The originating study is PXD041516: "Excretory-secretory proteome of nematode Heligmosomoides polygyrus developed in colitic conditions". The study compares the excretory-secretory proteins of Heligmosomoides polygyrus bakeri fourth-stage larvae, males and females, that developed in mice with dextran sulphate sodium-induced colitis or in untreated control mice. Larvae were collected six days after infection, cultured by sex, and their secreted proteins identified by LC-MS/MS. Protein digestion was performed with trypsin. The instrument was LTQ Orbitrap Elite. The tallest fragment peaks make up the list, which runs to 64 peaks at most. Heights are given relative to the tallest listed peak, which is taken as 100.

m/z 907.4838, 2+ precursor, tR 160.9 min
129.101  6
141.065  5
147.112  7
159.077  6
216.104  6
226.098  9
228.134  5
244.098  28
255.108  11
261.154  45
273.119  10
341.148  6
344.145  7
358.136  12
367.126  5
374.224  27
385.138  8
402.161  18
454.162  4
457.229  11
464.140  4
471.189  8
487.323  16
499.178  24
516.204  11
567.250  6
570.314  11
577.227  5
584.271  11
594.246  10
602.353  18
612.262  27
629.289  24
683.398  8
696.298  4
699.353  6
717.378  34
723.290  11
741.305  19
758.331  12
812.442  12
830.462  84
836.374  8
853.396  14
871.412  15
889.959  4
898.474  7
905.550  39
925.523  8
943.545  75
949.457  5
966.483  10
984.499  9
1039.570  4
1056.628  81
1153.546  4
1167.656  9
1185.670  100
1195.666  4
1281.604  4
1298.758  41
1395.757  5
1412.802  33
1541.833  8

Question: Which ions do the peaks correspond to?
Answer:
- 147.112: y1
- 261.154: y2
- 487.323: y4
- 602.353: y5
- 717.378: y6
- 830.462: y7
- 943.545: y8
- 1056.628: y9
- 1185.670: y10
- 1298.758: y11
- 1412.802: y12
- 1541.833: y13
- 159.077: b2
- 273.119: b3
- 402.161: b4
- 516.204: b5
- 629.289: b6
- 758.331: b7
- 871.412: b8
- 984.499: b9
- 129.101: y1-H2O
- 1167.656: y10-H2O
- 141.065: b2-H2O
- 255.108: b3-H2O
- 385.138: b4-NH3
- 499.178: b5-NH3
- 612.262: b6-NH3
- 741.305: b7-NH3
- 853.396: b8-H2O
- 966.483: b9-H2O
- 898.474: precursor-H2O++
- 228.134: NL internal
- 344.145: LDD internal
- 358.136: NEN internal
- 457.229: ILDD internal

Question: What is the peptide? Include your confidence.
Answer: GTNENLELILDDLINK
Est. probability: 0.99

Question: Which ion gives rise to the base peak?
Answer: m/z: 1185.670 | Ion: y10 | Description: the last 10 residues (ELILDDLINK), charge 1+

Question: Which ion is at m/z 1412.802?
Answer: The identity of the m/z 1412.802 peak is y12: the last 12 residues (NLELILDDLINK), charge 1+.

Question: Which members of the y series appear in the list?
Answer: y1, y2, y4, y5, y6, y7, y8, y9, y10, y11, y12 and y13.

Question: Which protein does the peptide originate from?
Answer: HTH_8 domain-containing protein (HPBE_LOCUS19891, A0A183GCJ2), residues 50 to 65.